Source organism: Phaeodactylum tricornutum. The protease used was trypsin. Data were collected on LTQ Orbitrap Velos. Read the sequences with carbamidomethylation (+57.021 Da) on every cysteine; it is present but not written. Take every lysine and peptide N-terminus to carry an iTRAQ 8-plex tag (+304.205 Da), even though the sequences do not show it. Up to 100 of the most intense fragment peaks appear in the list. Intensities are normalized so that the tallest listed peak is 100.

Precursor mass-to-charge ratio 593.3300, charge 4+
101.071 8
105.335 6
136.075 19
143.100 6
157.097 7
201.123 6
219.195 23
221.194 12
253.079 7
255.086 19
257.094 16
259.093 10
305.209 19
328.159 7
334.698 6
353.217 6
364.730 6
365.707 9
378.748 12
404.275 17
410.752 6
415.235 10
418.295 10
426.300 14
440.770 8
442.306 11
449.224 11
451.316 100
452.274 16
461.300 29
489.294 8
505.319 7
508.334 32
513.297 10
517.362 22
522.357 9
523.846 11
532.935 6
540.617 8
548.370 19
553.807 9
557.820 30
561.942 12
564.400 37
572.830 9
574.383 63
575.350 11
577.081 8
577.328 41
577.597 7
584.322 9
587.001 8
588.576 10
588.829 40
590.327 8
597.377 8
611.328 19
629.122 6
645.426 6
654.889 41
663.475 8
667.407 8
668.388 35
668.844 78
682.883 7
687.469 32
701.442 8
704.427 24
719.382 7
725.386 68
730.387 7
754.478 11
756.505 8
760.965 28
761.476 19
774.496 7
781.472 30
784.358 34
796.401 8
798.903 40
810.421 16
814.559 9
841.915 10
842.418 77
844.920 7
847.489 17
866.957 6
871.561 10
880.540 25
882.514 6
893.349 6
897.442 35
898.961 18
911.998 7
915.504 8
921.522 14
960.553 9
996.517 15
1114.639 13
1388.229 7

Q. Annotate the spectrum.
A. 451.32 -> y1, 548.37 -> y2, 489.29 -> y5(2+), 553.81 -> y6(2+), 611.33 -> y7(2+), 668.84 -> y8(2+), 725.39 -> y9(2+), 798.90 -> y10(2+), 532.94 -> y10(3+), 842.42 -> y11(2+), 561.94 -> y11(3+), 898.96 -> y12(2+), 404.28 -> b1, 461.30 -> b2, 574.38 -> b3, 687.47 -> b4, 774.50 -> b5, 921.52 -> b6, 960.55 -> y5-NH3, 810.42 -> y11-CH4SO(2+), 866.96 -> y12-CH4SO(2+), 577.33 -> p-CH4SO(4+), 588.83 -> p-H2O(4+), 305.21 -> tag ion

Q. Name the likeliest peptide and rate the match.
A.
- VGILSM(+15.99)LDDECRLPK, 0.99

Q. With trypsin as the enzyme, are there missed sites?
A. Yes: after R12 (1 in all).

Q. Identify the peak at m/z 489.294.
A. The identity of the m/z 489.294 peak is y5(2+): the last 5 residues (CRLPK), charge 2+.